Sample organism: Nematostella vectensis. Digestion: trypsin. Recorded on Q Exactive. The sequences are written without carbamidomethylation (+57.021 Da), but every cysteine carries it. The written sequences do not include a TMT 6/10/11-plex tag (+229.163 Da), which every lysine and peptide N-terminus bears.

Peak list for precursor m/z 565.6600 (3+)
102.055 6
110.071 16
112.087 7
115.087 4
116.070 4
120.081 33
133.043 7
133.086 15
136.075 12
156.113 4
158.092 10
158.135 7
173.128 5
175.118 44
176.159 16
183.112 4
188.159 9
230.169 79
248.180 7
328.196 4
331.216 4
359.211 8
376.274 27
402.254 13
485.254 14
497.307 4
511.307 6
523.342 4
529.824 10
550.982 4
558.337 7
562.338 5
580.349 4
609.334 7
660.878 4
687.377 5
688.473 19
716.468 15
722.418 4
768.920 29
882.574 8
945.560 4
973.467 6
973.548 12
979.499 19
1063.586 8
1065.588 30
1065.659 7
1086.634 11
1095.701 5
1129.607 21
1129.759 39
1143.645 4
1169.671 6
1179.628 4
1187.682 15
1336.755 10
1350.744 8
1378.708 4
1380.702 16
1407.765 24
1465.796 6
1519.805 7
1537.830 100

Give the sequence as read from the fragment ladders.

For precursor m/z 565.6600 and charge 3+: neutral mass 1693.958 Da.

Series: y; read from: C-terminus; start: water plus a proton (19.018):
y1 175.118: +156.100 = R
y(n) 609.334: +434.216 = an open gap
y(n) 722.418: +113.084 = L/I
y(n) 979.499: +257.081 = a gap that could be C(+57.02) + P
y(n) 1336.755: +357.256 = K(+229.16)
Delta (MH+ - last y): 358.21 = E with the terminal +229.16

The b-ion series, read from the N-terminus, with a start of 1.007 (one proton):
b1 359.211: +358.204 = E with the terminal +229.16
b2 716.468: +357.257 = K(+229.16)
b4 973.548: +257.080 = a gap that could be C(+57.02) + P
b5 1086.634: +113.086 = L/I
b6 1187.682: +101.048 = T
b7 1350.744: +163.062 = Y
b8 1407.765: +57.021 = G
Last b -> MH+ - H2O (whole peptide): 269.19 = a gap that could be L/I + R

Given the precursor mass, the b ion at 1407.765 and the y ion at 175.118 break bonds that are 113.09 apart: L/I

What the steps support is EK[gap 257.080]LTYGLR; they leave the rest open. L stands for leucine or isoleucine, which have the same mass.

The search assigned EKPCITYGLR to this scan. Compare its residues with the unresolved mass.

- PC[+57.0215]: calculated 257.083, observed 257.080
Total: 1693.959 Da calculated, 1693.958 Da from the precursor.

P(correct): 0.99
Marked peaks: 175.118 y1, 609.334 y5, 722.418 y6, 979.499 y8, 1336.755 y9, 359.211 b1, 716.468 b2, 973.548 b4, 1086.634 b5, 1187.682 b6, 1350.744 b7, 1407.765 b8, 158.092 y1-NH3, 328.196 y3-NH3, 1169.671 b6-H2O, 331.216 a1, 688.473 a2, 945.560 a4, 102.055 imm E, 112.087 imm R-NH3, 133.043 imm C(cam), 136.075 imm Y, 230.169 whole tag